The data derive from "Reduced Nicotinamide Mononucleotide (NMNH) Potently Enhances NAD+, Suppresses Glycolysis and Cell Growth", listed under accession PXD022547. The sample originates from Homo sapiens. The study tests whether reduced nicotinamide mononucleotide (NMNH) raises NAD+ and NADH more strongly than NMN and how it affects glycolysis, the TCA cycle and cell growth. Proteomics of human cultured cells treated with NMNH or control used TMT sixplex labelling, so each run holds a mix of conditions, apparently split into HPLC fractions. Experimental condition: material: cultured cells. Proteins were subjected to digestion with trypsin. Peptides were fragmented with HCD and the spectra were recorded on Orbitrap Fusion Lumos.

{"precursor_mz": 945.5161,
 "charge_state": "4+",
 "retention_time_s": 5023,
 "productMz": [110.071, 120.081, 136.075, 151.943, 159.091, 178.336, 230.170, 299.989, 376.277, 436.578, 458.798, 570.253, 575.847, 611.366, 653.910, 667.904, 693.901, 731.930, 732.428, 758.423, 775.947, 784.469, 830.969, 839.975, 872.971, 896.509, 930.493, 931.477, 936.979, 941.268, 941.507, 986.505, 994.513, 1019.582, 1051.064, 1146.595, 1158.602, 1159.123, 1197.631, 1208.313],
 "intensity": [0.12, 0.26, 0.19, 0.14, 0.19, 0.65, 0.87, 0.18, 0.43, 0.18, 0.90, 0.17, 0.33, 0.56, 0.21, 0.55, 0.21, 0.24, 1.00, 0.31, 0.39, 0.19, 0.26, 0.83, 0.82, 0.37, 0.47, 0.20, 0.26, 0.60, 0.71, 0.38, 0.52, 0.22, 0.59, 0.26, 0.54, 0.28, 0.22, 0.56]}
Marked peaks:
120.081	imm. F
230.170	whole tag
376.277	y1
458.798	b4 2+
575.847	b6 2+
611.366	b7 2+
667.904	b8 2+
693.901	y9 2+
732.428	b9 2+
758.423	y10 2+
775.947	b10 2+
830.969	b11-H2O 2+
839.975	b11 2+
872.971	y12 2+
896.509	b12 2+
930.493	y13 2+
941.268	precursor-NH3 4+
994.513	y14 2+
1051.064	y15 2+
1158.602	y17 2+
Proposed sequence: (+229.16)-LTK(+229.16)DFSALESQLQDTQELLQEENRQK(+229.16) (0.99)
Monoisotopic mass: 3778.0357 Da
Error: -0.1 ppm
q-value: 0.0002
Stretches of unproven order: L1-D4, F5-S6, T15-Q16, L18-Q25